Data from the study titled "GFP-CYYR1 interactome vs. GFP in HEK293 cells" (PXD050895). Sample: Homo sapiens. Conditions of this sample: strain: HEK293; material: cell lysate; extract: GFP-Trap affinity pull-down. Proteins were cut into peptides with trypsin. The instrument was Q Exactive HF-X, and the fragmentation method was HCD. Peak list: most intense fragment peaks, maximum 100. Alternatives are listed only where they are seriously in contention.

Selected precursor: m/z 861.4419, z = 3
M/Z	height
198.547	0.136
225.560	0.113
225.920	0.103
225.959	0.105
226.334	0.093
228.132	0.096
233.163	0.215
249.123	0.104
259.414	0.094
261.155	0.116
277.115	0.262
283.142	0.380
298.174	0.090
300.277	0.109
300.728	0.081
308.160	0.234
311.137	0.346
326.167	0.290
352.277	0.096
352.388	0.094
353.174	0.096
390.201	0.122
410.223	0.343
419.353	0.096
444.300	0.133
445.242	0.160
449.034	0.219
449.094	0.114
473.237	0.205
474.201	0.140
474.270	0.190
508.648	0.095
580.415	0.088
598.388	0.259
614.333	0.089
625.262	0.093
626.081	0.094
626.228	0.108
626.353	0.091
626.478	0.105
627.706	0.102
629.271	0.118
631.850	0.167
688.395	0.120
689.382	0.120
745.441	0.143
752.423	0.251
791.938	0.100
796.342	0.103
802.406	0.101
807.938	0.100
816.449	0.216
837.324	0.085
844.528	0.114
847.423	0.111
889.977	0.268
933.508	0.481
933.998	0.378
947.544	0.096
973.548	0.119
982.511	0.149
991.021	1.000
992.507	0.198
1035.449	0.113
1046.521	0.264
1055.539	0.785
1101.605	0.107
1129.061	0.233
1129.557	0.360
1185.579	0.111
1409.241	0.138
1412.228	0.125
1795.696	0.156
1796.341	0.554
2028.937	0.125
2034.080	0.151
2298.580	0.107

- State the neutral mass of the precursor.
  First m/z − 1.00728, then × 3: 2581.304 Da.

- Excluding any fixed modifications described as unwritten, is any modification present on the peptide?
  Reportable modification: yes; cyclisation to pyroglutamate on the N-terminus.

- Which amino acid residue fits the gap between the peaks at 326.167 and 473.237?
  Gap of 147.070 observed, consistent with residue mass 147.068 for phenylalanine (F).

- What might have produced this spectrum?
  (pyro)-QTLFEDSFQQIMALKPYDLRR - 0.99

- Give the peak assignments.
  444.300 [y3+ +LRR] | 410.223 [y6++ +PYD] | 947.544 [y7+ +K] | 474.270 [y7++] | 631.850 [y10++ +MAL] | 688.395 [y11++ +I] | 752.423 [y12++ +Q] | 816.449 [y13++ +Q] | 889.977 [y14++ +F] | 933.508 [y15++ +S] | 991.021 [y16++ +D] | 1055.539 [y17++ +E] | 1129.061 [y18++ +F] | 326.167 [b3+ +(pyro)-QTL] | 473.237 [b4+ +F] | 802.406 [y6-NH3+] | 807.938 [y13-NH3++] | 982.511 [y16-NH3++] | 1046.521 [y17-H2O++] | 308.160 [b3-H2O+] | 298.174 [a3+] | 445.242 [a4+] | 249.123 [int. FE-CO] | 277.115 [int. FE] | 390.201 [int. LFE] | 1129.557 [y18++ M+1]

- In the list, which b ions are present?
  b3 and b4.

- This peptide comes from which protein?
  NEDD4-like E3 ubiquitin-protein ligase WWP1 (WWP1, Q9H0M0), residues 574 to 594.

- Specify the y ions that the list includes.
  y3, y6, y7, y10, y11, y12, y13, y14, y15, y16, y17 and y18.

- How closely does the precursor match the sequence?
  From the calculated m/z, 861.4406, an error of +1.5 ppm follows.